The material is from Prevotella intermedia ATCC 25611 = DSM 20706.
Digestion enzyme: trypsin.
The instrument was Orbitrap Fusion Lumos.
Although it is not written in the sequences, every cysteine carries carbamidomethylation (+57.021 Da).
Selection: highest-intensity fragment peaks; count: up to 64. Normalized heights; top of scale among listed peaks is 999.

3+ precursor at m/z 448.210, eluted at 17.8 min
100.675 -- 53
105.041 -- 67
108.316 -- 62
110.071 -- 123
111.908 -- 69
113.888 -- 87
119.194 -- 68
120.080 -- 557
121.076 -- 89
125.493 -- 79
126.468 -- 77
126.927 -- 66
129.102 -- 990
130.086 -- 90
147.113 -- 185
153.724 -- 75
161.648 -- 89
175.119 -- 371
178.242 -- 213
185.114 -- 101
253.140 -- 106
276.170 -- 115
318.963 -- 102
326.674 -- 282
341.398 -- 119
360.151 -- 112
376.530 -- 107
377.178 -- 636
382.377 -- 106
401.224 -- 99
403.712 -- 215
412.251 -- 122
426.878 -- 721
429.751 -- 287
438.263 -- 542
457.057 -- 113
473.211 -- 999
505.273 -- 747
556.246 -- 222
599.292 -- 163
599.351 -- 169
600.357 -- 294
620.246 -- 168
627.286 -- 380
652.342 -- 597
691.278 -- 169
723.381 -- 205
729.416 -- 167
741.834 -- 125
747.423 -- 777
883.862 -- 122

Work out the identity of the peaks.
b4 473.21; y4 505.27; precursor-CH4SO^3 426.88; y3 377.18; y5 652.34; imm F 120.08; b6-CH4SO 627.29; y1 175.12; y5^2 326.67; b5-CH4SO 556.25; y6 723.38; b6 691.28; b5 620.25; y3-NH3 360.15; y4^2 253.14

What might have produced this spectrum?
RSNDM[+15.9949]AFKSDR
Conf.: confident

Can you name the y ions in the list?
y1, y3, y4, y5 and y6.

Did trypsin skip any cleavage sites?
The sequence shows 2: after R1 and K8.

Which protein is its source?
TonB-dependent receptor (CTM58_08615, A0A2M8TW07), residues 290 to 300; number of other genes with the same peptide: 12.